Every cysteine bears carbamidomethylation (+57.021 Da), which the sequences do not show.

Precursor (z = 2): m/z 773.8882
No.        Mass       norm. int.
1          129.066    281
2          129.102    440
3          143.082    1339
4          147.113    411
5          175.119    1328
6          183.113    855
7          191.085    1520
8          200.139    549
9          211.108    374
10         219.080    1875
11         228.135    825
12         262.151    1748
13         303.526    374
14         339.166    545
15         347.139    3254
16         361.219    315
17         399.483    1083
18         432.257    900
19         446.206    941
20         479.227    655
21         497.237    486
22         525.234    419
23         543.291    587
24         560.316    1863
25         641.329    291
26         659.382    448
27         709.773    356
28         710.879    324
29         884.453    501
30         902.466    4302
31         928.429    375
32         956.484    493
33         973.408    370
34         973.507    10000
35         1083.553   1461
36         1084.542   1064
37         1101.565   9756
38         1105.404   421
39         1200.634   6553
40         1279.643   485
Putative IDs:
#1 SMQVQAENVQAVSR (prob. 0.99)
PTMs: none
Chemical formula: C62H107N21O23S
Monoisotopic mass: 1545.7569 Da
Precursor mass error: +3.2 ppm
Intensity explained: 84%
Backbone bonds with an ion: 11 of 13
Protein: Zinc finger protein, putative (G4LXY5)
Location: 36-49
Taxon: Schistosoma mansoni
Labelled peaks:
* 175.119 = y(1) +R
* 262.151 = y(2) +S
* 361.219 = y(3) +V
* 432.257 = y(4) +A
* 560.316 = y(5) +Q
* 659.382 = y(6) +V
* 902.466 = y(8) +EN
* 973.507 = y(9) +A
* 1101.565 = y(10) +Q
* 1200.634 = y(11) +V
* 219.080 = b(2) +SM
* 347.139 = b(3) +Q
* 446.206 = b(4) +V
* 543.291 = y(5)-17
* 884.453 = y(8)-18
* 956.484 = y(9)-17
* 1083.553 = y(10)-18
* 1084.542 = y(10)-17
* 191.085 = a(2)
* 200.139 = QV-28 internal
* 228.135 = QV internal

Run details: The sample was prepared from Schistosoma mansoni. Experimental condition: material: esophageal fragment; time: adult, 45 days after mouse infection. Digestion protease: trypsin.